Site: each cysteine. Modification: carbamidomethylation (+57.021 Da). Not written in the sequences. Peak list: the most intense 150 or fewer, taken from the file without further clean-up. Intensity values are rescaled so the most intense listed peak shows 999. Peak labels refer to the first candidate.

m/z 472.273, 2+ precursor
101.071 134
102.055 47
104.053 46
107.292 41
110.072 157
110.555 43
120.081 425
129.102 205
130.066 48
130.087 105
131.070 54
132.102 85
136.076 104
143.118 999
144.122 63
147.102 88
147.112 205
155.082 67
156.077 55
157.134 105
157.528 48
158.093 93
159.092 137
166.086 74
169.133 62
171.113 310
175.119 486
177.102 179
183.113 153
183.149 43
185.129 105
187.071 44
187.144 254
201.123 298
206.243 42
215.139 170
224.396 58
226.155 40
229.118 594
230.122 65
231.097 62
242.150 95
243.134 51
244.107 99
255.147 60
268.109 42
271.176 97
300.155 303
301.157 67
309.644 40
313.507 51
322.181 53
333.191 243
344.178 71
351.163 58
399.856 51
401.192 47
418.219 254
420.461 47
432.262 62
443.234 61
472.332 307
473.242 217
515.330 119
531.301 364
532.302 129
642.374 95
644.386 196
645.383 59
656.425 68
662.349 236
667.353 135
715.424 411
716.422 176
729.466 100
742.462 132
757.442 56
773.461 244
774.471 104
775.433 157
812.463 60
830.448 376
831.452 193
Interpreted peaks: y1 (175.119) | y3 (418.219) | y4 (531.301) | y5 (644.386) | y6 (715.424) | y7 (830.448) | b2 (229.118) | b3 (300.155) | y1-NH3 (158.093) | y3-NH3 (401.192) | a2 (201.123) | immonium W (159.092) | b2 isotope (230.122) | b3 isotope (301.157) | y4 isotope (532.302) | y5 isotope (645.383) | y6 isotope (716.422) | y7 isotope (831.452)
Candidate: IDALLGWR [near certain, 99%]
Chemical formula: C44H70N12O11 | Intensity explained: 35% | Bonds covered: 6 of 7 | Observed mass: 942.531 Da | Residues the ladder does not order: G6-W7

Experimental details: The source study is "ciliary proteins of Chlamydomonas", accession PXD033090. The origin of the sample is Chlamydomonas reinhardtii. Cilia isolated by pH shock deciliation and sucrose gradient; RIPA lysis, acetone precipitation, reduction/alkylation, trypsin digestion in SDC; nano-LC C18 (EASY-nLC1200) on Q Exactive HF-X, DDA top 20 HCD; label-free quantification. Digest: trypsin. Acquired with HCD fragmentation.